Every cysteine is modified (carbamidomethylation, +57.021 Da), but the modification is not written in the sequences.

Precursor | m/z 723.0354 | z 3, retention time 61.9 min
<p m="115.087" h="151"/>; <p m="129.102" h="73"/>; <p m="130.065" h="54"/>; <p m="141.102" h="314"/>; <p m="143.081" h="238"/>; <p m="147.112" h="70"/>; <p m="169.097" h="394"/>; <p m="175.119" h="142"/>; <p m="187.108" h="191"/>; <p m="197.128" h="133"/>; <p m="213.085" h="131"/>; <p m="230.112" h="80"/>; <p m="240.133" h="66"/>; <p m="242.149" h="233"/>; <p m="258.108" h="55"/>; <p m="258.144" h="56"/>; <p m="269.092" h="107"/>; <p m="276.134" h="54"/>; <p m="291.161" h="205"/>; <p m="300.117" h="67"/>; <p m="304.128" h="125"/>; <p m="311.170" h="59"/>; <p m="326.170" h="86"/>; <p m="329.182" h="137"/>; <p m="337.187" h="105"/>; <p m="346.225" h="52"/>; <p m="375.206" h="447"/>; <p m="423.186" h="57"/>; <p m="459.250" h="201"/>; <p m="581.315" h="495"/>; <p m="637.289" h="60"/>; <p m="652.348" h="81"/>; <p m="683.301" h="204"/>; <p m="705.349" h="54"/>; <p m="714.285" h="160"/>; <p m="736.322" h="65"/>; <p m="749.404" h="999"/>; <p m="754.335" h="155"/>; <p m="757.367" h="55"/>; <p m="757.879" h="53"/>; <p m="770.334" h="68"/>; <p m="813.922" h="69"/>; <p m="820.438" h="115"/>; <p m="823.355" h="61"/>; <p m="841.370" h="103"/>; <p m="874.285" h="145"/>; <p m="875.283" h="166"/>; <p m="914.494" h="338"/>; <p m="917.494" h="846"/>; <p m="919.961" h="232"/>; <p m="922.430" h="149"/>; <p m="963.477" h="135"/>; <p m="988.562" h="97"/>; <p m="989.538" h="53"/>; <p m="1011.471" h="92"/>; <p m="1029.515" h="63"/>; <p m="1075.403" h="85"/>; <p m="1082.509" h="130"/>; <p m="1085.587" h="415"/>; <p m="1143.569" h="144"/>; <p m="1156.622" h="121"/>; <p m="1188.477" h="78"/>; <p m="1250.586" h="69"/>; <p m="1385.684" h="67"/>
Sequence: AAVSPDLGAGGDAPAPAPAPAHTR
P(correct): 0.99
Close rivals: nothing close
Formula: C93H147N29O31
Monoisotopic mass: 2166.0818 Da
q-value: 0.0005
From protein: Diacylglycerol O-acyltransferase 1 (Dgat1, Q9Z2A7)
Residues: 37-60
Observed mass: 2166.084 Da
Matched peaks: 175.119 (y1 +R), 581.315 (y5), 291.161 (y5²⁺), 652.348 (y6 +A), 749.404 (y7 +P), 375.206 (y7²⁺), 820.438 (y8 +A), 917.494 (y9 +P), 459.250 (y9²⁺), 1085.587 (y11 +PA), 1156.622 (y12 +A), 1385.684 (y15 +GGD), 813.922 (y18²⁺ +LGA), 919.961 (y20²⁺ +PD), 963.477 (y21²⁺ +S), 143.081 (b2 +AA), 242.149 (b3 +V), 329.182 (b4 +S), 1011.471 (b12), 1082.509 (b13 +A), 311.170 (b4-H2O), 115.087 (a2), 141.102 (internal-AP-CO), 169.097 (internal-AP), 187.108 (internal-VS), 213.085 (internal-PD), 240.133 (internal-APA), 258.144 (internal-AVS), 300.117 (internal-SPD), 326.170 (internal-PDL), 337.187 (internal-APAP)

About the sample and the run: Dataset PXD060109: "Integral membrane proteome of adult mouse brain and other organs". Organism(s): Mus musculus. Experimental condition: genotype: wild type; material: intestine; extract: integral membrane fraction (carbonate-extracted); time: adult. The protease used was trypsin.